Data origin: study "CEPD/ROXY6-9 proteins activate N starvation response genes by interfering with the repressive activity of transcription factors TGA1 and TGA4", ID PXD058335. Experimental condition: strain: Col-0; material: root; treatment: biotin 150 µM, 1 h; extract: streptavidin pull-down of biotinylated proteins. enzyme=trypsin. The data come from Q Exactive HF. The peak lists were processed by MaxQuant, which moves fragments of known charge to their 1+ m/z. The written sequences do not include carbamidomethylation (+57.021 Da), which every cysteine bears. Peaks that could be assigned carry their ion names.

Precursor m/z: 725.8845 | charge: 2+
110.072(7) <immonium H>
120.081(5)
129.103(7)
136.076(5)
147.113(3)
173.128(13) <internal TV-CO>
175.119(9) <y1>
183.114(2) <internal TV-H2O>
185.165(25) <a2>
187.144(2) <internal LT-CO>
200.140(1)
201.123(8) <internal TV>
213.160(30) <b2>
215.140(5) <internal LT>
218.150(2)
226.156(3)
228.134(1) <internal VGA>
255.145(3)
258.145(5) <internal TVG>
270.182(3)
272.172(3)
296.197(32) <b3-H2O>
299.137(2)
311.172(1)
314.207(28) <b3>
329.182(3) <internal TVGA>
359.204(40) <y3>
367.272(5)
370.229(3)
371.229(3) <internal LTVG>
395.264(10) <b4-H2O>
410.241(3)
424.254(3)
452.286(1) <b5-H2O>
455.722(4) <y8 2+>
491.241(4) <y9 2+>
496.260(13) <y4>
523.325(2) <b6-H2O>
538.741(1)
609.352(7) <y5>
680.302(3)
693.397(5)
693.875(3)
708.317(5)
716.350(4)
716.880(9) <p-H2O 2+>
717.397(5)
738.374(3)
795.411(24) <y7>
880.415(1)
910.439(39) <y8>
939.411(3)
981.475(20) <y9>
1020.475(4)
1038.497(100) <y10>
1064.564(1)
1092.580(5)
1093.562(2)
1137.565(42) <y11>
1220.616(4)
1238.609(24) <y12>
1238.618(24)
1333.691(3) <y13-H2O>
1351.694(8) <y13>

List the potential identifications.
1) VLTVGAN[Deamidated]GELHPSR: 99%

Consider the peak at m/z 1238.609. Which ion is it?
What appears at m/z 1238.609 is y12, namely the last 12 residues (TVGANGELHPSR), charge 1+.

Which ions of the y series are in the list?
y1, y3, y4, y5, y7, y8, y9, y10, y11, y12 and y13.

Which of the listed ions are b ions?
b2 and b3.

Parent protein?
Phenylalanine ammonia-lyase 4 (PAL4, Q9SS45), residues 538 to 551 (other genes whose proteins hold it: 2).